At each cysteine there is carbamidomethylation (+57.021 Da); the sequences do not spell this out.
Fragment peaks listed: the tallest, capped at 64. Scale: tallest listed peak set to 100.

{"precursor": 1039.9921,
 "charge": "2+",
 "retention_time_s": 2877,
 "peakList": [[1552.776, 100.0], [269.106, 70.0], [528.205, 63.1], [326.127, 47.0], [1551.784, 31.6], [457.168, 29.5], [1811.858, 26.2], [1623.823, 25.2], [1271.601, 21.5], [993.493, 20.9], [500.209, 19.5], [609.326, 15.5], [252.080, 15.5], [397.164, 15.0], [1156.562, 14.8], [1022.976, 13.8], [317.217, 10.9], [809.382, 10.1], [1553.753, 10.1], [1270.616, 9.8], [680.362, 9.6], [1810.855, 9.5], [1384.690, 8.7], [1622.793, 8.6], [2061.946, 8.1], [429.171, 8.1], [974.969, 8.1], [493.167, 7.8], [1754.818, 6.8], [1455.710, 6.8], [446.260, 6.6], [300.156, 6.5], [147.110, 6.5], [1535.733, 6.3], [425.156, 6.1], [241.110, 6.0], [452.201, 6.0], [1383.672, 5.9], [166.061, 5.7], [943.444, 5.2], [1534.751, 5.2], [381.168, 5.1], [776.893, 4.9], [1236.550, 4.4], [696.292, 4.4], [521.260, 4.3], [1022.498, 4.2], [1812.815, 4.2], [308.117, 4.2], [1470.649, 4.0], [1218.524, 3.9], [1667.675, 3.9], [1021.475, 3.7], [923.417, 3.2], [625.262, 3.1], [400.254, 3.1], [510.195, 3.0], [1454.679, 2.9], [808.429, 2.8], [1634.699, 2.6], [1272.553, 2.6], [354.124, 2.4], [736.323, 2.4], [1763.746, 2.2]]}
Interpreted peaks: [(147.110, "y1"), (317.217, "y3"), (446.260, "y4"), (609.326, "y5"), (680.362, "y6"), (808.429, "y7"), (993.493, "y9"), (1156.562, "y10"), (1270.616, "y11"), (1383.672, "y12"), (1551.784, "y14"), (1622.793, "y15"), (1810.855, "y17"), (269.106, "b2"), (326.127, "b3"), (457.168, "b4"), (528.205, "b5"), (625.262, "b6"), (696.292, "b7"), (809.382, "b8"), (923.417, "b9"), (1470.649, "b14"), (1534.751, "y14-NH3"), (308.117, "b3-H2O"), (510.195, "b5-H2O"), (241.110, "a2"), (429.171, "a4"), (500.209, "a5"), (300.156, "int(EGL)"), (397.164, "int(HGMA)")]
Rank 1: MHGMAPALNYGQQAYEGLK (near certain, 99%)
PTMs: none; Precursor error: -0.8 ppm; Bonds covered: 15 of 18; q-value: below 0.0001; Protein: Branched-chain amino acid aminotransferase (SMACR_01473, A0A8S8ZVB6); Residues: 52-70; Taxon: Sordaria macrospora; Observed mass: 2077.970 Da; Residues the ladder does not order: M1-H2, G11-Q12, G17-L18

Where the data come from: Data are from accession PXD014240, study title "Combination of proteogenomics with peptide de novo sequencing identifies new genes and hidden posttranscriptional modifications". Organism: Sordaria macrospora. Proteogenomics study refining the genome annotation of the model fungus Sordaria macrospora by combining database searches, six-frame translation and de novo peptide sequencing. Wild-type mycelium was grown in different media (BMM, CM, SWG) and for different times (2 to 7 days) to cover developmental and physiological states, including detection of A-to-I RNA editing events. Sample conditions: strain: R19027 (wild type); genotype: wild type; genome: PRJNA391581; material: mycelium; time: 7 days; medium: BMM liquid medium; method: trypsin digestion, pH 8. The digestion used trypsin.